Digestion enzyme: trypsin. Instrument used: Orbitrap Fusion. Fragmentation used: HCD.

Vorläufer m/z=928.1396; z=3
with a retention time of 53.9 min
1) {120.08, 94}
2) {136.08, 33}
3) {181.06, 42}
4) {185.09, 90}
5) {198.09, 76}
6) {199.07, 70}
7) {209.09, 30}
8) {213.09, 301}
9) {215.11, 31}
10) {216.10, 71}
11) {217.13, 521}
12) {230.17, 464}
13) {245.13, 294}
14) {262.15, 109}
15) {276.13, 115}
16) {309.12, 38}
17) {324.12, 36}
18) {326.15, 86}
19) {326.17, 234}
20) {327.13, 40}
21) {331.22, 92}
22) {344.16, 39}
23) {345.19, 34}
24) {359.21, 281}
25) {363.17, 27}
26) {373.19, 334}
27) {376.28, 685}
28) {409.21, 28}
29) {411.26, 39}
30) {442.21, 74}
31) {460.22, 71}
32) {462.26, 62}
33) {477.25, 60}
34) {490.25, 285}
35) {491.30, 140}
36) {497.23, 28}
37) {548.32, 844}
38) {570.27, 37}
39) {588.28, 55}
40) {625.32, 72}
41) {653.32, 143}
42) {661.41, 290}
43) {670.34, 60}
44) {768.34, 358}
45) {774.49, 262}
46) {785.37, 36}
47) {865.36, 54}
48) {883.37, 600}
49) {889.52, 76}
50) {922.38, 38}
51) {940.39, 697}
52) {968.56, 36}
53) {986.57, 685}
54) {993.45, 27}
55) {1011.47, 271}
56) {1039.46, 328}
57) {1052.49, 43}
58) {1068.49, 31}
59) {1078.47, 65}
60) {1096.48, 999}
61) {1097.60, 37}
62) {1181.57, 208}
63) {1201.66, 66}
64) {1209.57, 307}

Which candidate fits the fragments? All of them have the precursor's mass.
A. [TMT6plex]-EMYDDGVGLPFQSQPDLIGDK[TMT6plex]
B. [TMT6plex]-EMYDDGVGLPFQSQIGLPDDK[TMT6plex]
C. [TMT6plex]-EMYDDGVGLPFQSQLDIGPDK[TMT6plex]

A, which is [TMT6plex]-EMYDDGVGLPFQSQPDLIGDK[TMT6plex].

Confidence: 0.99
Labelled peaks:
120.08,imm. F
136.08,imm. Y
185.09,int. PD-CO
198.09,int. QS-H2O
213.09,int. PD
216.10,int. QS
217.13,int. PF-CO
230.17,intact tag
245.13,int. PF
276.13,int. FQ
326.15,int. QSQ-H2O
326.17,int. PDL
331.22,a_1
344.16,int. QSQ
359.21,b_1
363.17,int. FQS
373.19,int. PFQ
376.28,y_1
460.22,int. PFQS
462.26,a_2
490.25,b_2
491.30,y_2
548.32,y_3
588.28,int. PFQSQ
625.32,a_3
653.32,b_3
661.41,y_4
768.34,b_4
774.49,y_5
865.36,b_5-H2O
883.37,b_5
889.52,y_6
922.38,b_6-H2O
940.39,b_6
968.56,y_7-H2O
986.57,y_7
1011.47,a_7
1039.46,b_7
1068.49,a_8
1078.47,b_8-H2O
1096.48,b_8
1097.60,y_8-NH3
1181.57,a_9
1201.66,y_9
1209.57,b_9